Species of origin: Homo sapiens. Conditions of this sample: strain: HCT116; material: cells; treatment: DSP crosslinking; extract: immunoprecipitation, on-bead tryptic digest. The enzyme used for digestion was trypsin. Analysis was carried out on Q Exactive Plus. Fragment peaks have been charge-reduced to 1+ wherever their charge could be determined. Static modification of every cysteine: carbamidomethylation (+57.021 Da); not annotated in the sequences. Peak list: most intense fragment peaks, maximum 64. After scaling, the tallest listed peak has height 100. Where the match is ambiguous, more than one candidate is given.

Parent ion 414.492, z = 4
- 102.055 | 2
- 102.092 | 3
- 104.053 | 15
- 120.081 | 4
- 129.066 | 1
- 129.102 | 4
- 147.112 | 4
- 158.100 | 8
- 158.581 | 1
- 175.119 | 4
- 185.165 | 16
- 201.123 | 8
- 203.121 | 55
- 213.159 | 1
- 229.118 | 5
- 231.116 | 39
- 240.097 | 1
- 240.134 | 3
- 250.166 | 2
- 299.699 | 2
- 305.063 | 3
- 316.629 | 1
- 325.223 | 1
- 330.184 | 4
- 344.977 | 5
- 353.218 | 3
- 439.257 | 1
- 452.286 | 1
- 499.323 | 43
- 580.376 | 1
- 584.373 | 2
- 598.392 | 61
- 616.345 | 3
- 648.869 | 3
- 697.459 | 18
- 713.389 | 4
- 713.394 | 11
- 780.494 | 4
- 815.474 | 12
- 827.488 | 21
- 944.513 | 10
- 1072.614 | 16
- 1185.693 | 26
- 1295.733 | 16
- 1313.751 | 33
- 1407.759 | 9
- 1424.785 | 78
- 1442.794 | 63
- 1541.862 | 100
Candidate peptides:
1) LVEQLKEERELLR | 0.99
Modifications: none | Formula: C72H127N21O23 | Calculated monoisotopic mass: 1653.9414 Da | Bonds covered: 8 of 12 | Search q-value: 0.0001 | Organism: Homo sapiens
Peak identities:
175.119 → y1
815.474 → y6
944.513 → y7
1072.614 → y8
1185.693 → y9
1313.751 → y10
1442.794 → y11
1541.862 → y12
213.159 → b2
1295.733 → y10-18
648.869 → y10-17^2
1424.785 → y11-18
713.389 → y11-17^2
185.165 → a2
201.123 → int VE-28
229.118 → int VE
102.055 → E immonium